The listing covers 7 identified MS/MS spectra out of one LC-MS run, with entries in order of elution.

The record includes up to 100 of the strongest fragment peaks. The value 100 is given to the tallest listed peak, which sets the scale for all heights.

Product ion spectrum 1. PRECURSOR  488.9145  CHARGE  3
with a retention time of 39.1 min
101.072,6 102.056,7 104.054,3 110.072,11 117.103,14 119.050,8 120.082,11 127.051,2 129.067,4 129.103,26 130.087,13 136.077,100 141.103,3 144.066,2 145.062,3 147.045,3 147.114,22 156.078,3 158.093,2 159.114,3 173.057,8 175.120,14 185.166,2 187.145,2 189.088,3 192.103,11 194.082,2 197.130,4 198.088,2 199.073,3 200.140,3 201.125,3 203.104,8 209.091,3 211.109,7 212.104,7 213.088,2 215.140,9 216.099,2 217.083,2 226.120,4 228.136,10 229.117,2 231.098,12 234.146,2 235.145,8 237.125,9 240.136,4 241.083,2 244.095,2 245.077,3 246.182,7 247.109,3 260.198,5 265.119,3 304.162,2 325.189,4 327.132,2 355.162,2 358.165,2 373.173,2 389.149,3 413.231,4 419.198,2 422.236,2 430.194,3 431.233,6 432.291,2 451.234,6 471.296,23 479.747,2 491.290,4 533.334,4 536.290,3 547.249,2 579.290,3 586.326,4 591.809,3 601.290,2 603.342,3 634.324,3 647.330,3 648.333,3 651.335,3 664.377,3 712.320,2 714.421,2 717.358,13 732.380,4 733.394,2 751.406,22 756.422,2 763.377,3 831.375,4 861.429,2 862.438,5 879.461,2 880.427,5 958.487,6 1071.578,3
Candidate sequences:
* YTEIDEKDPNIK: firm, 99%
Modified residues: none
Cleavages seen: 10 of 11
Measured neutral mass: 1463.722 Da
Labelled peaks:
E immonium: 102.06
y1-H2O: 129.10
y1-NH3: 130.09
Y immonium: 136.08
y1: 147.11
a2: 237.13
b2-H2O: 247.11
y2: 260.20
b2: 265.12
PNI internal: 325.19
DPN internal: 327.13
DEK-H2O internal: 355.16
EID internal: 358.17
DEK internal: 373.17
y7-H2O 2+: 413.23
y7 2+: 422.24
y4: 471.30
y8 2+: 479.75
y9 2+: 536.29
y5: 586.33
y10-H2O 2+: 591.81
y11 2+: 651.34
y6: 714.42
y8: 958.49
y9: 1071.58
Further peaks fit a co-eluting peptide: VQSMTSVVK [z=2] - b2 228.14, y2 246.18, y5 533.33, y6 664.38, y7 751.41, y8 879.46

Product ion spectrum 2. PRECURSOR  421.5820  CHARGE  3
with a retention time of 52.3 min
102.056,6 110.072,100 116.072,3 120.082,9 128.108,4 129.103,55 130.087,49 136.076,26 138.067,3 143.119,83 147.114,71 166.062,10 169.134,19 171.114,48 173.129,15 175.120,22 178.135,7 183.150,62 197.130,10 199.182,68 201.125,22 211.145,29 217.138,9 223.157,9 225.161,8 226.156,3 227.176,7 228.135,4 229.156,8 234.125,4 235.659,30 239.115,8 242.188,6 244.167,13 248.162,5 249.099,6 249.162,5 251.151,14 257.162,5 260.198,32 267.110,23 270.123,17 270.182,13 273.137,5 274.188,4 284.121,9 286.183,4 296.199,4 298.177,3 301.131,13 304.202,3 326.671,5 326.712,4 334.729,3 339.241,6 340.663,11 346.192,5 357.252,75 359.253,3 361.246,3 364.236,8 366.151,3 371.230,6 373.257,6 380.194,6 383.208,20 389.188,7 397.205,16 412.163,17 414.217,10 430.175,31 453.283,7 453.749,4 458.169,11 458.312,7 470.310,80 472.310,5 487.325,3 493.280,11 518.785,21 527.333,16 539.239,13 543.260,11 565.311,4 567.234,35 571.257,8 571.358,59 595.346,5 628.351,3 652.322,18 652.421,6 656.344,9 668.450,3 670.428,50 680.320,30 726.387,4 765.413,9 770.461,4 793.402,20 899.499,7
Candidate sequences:
* LIHEYHIPLK: firm, 99%
Modified residues: none
Cleavages seen: 8 of 9
Measured neutral mass: 1261.724 Da
Labelled peaks:
E immonium: 102.06
H immonium: 110.07
y1-H2O: 129.10
y1-NH3: 130.09
Y immonium: 136.08
y1: 147.11
a2: 199.18
b2: 227.18
y2-H2O: 242.19
y2: 260.20
y5 2+: 304.20
y3-H2O: 339.24
y8 3+: 346.19
y3: 357.25
b3: 364.24
IHE internal: 380.19
b6 2+: 397.21
HEY-H2O internal: 412.16
YHI internal: 414.22
HEY internal: 430.18
b7 2+: 453.75
b4: 493.28
y8 2+: 518.79
IHEY internal: 543.26
HEYH internal: 567.23
a5: 628.35
b5: 656.34
a6: 765.41
y6: 770.46
b6: 793.40
y7: 899.50

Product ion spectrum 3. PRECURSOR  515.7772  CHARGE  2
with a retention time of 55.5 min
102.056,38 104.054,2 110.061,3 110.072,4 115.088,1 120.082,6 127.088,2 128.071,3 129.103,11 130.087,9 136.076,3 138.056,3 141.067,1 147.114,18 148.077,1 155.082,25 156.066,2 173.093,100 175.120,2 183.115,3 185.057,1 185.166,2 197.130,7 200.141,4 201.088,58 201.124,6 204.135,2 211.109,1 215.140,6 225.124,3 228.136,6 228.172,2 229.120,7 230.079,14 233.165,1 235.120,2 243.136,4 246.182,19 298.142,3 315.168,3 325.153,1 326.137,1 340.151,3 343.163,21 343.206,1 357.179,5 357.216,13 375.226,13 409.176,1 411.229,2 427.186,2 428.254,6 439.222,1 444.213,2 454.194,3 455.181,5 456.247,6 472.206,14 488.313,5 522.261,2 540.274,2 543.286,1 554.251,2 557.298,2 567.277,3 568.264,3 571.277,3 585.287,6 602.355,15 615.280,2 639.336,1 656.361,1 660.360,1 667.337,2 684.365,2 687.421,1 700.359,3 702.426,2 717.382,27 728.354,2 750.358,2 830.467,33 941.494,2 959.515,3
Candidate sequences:
* AELDNIEVK: firm, 99%
Modified residues: none
Cleavages seen: 8 of 8
Measured neutral mass: 1029.540 Da
Labelled peaks:
E immonium: 102.06
y1-H2O: 129.10
y1-NH3: 130.09
y1: 147.11
a2: 173.09
NI-CO internal: 200.14
b2: 201.09
LD-CO internal: 201.12
EL-CO internal: 215.14
EL-H2O internal: 225.12
NI internal: 228.14
y2-H2O: 228.17
LD internal: 229.12
DN internal: 230.08
EL internal: 243.14
y2: 246.18
LDN internal: 343.16
NIE internal: 357.18
y3-H2O: 357.22
y3: 375.23
LDNI internal: 456.25
ELDN internal: 472.21
y4: 488.31
y5: 602.36
y6-NH3: 700.36
y6: 717.38
y7: 830.47
y8-H2O: 941.49
y8: 959.52

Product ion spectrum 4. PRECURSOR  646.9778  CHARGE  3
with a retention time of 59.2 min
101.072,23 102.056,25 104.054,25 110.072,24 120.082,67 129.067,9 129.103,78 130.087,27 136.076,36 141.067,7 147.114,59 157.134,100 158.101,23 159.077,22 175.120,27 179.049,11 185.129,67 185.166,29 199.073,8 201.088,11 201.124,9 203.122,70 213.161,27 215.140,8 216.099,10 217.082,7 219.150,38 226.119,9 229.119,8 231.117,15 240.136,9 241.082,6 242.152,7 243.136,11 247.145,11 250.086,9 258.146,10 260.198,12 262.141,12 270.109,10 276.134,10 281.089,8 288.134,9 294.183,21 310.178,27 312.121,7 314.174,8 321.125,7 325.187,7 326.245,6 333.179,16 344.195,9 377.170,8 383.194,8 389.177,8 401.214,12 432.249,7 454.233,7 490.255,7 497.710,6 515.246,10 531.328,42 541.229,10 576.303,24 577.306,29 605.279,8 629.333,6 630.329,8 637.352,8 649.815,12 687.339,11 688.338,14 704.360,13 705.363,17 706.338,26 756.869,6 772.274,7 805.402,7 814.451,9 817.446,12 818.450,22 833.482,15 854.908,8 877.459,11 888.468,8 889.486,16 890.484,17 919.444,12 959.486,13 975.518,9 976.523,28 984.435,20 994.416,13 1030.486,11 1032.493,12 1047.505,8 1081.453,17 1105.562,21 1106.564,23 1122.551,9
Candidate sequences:
* MVEEAEKYAQQDQELK: good, 90%
Modified residues: none
Cleavages seen: 5 of 15
Measured neutral mass: 1937.912 Da
Labelled peaks:
Q immonium: 101.07
E immonium: 102.06
M immonium: 104.05
y1-H2O: 129.10
y1-NH3: 130.09
Y immonium: 136.08
y1: 147.11
a2: 203.12
b2: 231.12
y2: 260.20
y14 2+: 854.91
y8: 959.49
y9: 1122.55

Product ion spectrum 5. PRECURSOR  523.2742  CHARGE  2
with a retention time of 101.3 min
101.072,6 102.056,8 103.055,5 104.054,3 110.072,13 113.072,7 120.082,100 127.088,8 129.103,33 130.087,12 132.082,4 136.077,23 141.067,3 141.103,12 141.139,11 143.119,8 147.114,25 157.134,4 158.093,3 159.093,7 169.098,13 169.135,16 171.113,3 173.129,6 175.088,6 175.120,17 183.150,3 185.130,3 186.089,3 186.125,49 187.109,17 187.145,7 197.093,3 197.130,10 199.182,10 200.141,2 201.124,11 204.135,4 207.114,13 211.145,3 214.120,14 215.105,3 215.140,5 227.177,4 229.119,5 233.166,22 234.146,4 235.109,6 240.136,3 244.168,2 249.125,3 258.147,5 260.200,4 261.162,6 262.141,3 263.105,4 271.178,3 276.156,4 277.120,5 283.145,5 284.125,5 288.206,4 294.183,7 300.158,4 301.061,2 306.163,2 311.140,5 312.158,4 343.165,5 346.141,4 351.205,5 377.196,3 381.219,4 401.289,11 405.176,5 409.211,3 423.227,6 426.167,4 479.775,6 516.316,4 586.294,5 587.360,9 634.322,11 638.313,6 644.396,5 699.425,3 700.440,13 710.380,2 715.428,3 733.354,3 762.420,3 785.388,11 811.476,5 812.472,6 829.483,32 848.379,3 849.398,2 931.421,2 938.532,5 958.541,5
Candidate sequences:
* FLFEQFSK: firm, 98%
Modified residues: none
Cleavages seen: 5 of 7
Measured neutral mass: 1044.534 Da
Labelled peaks:
Q immonium: 101.07
E immonium: 102.06
F immonium: 120.08
y1-H2O: 129.10
y1-NH3: 130.09
y1: 147.11
a2: 233.17
y2: 234.15
b2: 261.16
y3: 381.22
FEQ internal: 405.18
y5: 638.31
y6: 785.39
Further peaks fit a co-eluting peptide: NVELADLIR [z=2] - y1 175.12, b2 214.12, y2 288.21, b3 343.17, y3 401.29, y4 516.32, y6 700.44, y7 829.48

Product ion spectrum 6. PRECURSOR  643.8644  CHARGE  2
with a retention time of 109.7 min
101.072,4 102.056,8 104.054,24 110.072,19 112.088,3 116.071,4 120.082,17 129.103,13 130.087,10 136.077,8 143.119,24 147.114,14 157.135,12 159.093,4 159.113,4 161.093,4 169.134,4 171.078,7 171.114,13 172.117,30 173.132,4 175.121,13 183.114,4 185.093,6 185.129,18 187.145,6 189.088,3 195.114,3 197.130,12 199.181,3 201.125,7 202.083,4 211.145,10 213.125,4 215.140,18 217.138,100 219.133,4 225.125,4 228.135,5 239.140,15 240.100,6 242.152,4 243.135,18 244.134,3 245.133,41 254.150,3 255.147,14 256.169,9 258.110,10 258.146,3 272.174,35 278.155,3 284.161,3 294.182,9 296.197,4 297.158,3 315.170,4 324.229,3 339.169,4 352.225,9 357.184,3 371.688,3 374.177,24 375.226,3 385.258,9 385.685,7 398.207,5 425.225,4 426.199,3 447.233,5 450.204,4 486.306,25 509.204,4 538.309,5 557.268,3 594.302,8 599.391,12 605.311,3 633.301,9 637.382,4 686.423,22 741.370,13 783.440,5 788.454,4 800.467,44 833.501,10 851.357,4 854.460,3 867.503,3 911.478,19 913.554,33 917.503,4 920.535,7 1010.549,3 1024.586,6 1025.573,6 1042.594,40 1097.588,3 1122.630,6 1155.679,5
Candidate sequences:
* MLELNSITIPR: firm, 99%
Modified residues: none
Cleavages seen: 10 of 10
Measured neutral mass: 1285.714 Da
Labelled peaks:
E immonium: 102.06
M immonium: 104.05
R-NH3 immonium: 112.09
y1: 175.12
SI-H2O internal: 183.11
IT-CO internal: 187.15
IT-H2O internal: 197.13
SI internal: 201.13
NS internal: 202.08
IP internal: 211.15
IT internal: 215.14
a2: 217.14
LE-H2O internal: 225.13
LN internal: 228.14
LE internal: 243.14
b2: 245.13
y2-NH3: 255.15
y2: 272.17
LNS-H2O internal: 297.16
LNS internal: 315.17
b3: 374.18
y3: 385.26
y4: 486.31
y5: 599.39
y6: 686.42
y7-NH3: 783.44
y7: 800.47
y8: 913.55
y9-H2O: 1024.59
y9-NH3: 1025.57
y9: 1042.59
y10: 1155.68
Further peaks fit a co-eluting peptide: TSSVGLFFGAGSR [z=2] - b2 189.09, y5 447.23, y6 594.30, y7 741.37, y8 854.46, y9 911.48, y10 1010.55

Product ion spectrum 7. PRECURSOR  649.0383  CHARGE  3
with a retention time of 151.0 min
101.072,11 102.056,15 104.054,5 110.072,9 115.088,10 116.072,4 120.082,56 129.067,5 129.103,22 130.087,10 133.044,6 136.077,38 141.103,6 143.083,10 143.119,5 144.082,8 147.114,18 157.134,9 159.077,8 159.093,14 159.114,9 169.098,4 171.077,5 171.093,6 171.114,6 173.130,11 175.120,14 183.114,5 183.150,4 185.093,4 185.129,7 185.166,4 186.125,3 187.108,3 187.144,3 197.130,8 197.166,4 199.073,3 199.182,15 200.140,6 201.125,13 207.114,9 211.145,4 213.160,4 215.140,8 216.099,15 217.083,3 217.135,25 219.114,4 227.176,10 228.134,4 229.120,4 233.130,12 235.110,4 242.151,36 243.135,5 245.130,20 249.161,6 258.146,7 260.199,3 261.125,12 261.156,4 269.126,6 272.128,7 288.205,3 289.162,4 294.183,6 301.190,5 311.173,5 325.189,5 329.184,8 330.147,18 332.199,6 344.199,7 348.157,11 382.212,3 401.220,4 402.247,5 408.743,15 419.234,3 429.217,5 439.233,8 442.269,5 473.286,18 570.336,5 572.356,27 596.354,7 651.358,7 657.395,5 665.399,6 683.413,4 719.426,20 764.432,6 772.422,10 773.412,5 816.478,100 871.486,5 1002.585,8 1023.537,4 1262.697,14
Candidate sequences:
* GALLSAGLPYSVPFVALNR: firm, 98%
Modified residues: none
Cleavages seen: 12 of 18
Measured neutral mass: 1944.093 Da
Labelled peaks:
a2: 101.07
F immonium: 120.08
b2: 129.07
Y immonium: 136.08
y1: 175.12
SAG internal: 216.10
b3: 242.15
y2: 289.16
LSAG internal: 329.18
PYS-H2O internal: 330.15
VPF internal: 344.20
PYS internal: 348.16
y3: 402.25
y7 2+: 408.74
b5: 442.27
y4: 473.29
y5: 572.36
b8-H2O: 665.40
b8: 683.41
y6: 719.43
y7: 816.48
y9: 1002.59
y11: 1262.70

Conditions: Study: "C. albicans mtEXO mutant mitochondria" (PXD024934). Sample source (organism): Candida albicans. Sample details: material: isolated mitochondria; extract: FASP trypsin digest. Proteins were digested with trypsin. MS instrument: LTQ Orbitrap Elite | fragmentation: HCD.